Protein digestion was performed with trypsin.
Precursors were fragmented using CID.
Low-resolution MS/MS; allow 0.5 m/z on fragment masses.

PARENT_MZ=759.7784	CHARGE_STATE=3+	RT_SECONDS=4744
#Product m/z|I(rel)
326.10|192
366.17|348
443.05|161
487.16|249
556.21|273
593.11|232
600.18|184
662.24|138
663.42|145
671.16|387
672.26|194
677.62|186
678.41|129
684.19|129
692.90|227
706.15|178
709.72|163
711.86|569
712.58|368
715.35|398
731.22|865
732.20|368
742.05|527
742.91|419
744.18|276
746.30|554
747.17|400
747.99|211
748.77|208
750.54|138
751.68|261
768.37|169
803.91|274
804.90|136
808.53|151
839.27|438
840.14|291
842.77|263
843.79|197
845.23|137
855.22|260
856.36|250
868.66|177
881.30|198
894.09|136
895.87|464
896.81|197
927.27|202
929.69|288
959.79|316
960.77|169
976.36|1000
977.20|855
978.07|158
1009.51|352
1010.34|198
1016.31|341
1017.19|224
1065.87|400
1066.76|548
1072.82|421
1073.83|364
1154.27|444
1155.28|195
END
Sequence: ILVPAVTDQTQGQALAALQVLK
P(correct): 90%
Other candidates: none close
Formula: C102H177N27O31; Precursor mass error: +1.3 ppm; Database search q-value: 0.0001; Observed mass: 2276.313 Da; Order not fixed by the main ion series: I1-V3, P4-V6, T7-Q11, G12-A14
What each peak is: 326.10 b3; 487.16 y4; 556.21 y11 2+; 593.11 b6; 600.18 y5; 671.16 y6; 672.26 y6 13C; 711.86 b14 2+; 742.05 y7; 768.37 b15 2+; 803.91 b16 2+; 839.27 b17 2+; 842.77 y16 2+; 855.22 y8; 895.87 b18 2+; 959.79 b19 2+; 976.36 y19 2+; 1009.51 b20 2+; 1065.87 b21 2+